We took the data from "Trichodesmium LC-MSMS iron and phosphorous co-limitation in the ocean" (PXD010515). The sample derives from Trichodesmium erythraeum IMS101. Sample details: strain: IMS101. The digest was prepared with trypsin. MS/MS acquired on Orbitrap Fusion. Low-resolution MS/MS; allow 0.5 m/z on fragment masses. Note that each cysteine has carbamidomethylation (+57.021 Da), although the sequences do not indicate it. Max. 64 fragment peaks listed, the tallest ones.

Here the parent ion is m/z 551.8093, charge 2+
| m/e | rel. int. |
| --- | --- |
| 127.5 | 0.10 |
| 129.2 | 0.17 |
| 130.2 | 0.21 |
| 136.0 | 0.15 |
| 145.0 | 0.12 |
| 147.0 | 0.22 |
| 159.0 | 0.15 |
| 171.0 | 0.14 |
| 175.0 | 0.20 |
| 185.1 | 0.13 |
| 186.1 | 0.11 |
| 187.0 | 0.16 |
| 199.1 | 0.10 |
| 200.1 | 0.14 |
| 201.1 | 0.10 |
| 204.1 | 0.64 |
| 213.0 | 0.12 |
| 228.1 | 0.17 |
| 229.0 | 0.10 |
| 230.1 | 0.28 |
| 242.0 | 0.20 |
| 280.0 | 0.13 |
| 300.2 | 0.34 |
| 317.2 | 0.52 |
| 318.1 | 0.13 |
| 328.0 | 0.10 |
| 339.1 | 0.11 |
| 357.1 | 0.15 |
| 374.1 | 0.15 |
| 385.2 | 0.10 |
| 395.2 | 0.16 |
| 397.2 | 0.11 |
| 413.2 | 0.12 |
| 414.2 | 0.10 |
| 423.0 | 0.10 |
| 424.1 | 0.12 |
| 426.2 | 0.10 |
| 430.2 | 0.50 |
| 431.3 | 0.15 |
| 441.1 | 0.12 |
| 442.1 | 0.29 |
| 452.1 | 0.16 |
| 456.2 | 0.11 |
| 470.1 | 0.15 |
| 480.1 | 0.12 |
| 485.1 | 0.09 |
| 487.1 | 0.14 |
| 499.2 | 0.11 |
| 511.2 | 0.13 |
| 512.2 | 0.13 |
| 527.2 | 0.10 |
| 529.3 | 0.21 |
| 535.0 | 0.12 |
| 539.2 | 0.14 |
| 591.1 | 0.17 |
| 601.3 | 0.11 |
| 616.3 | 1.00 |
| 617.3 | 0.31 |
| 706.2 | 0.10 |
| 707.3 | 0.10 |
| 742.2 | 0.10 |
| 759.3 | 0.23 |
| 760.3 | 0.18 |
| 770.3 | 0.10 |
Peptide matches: {"GSDNISVLLGK": "high"}
Modified residues: none | Chemical formula: C47H83N13O17 | Error: +1.0 ppm | Share of listed intensity explained: 44% | Bond coverage: 8 of 10 | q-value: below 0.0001 | Species: Trichodesmium erythraeum | Observed mass: 1101.604 Da
Fragment assignments:
  616.3 y6
  204.1 y2
  317.2 y3
  430.2 y4
  300.2 y3-17 or y6-18^2+
  617.3 y6 M+1
  147.0 y1
  529.3 y5
  242.0 b3-18
  187.0 y2-17
  470.1 b5-17
  431.3 y4 M+1
  374.1 b4
  357.1 b4-17
  487.1 b5
  413.2 y4-17 or y8-18^2+
  145.0 b2